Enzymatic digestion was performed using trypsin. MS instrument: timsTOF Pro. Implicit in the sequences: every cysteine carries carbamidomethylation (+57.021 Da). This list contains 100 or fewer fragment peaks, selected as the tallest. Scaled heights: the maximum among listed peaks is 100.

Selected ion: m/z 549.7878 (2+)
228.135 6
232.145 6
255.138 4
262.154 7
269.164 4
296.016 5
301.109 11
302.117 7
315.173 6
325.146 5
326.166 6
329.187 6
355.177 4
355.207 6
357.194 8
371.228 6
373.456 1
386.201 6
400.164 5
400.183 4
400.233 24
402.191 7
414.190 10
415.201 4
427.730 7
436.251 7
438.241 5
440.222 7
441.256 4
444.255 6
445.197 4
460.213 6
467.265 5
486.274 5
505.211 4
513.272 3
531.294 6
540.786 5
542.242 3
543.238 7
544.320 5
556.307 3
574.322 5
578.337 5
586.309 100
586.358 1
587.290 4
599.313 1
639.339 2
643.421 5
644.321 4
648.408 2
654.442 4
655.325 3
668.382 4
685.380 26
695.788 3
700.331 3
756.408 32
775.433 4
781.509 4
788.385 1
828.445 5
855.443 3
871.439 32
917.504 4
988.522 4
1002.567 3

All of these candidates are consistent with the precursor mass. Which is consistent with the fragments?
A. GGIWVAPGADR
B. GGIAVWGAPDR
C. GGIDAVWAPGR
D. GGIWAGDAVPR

C, sequence GGIDAVWAPGR.

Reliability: 0.99
Ions assigned: 228.14 b3 | 232.15 y2 | 325.15 b4-H2O | 329.19 y3 | 355.18 int. WAP | 357.19 int. AVW | 400.23 y4 | 513.27 b6 | 540.79 prec-H2O(2+) | 586.31 y5 | 685.38 y6 | 756.41 y7 | 871.44 y8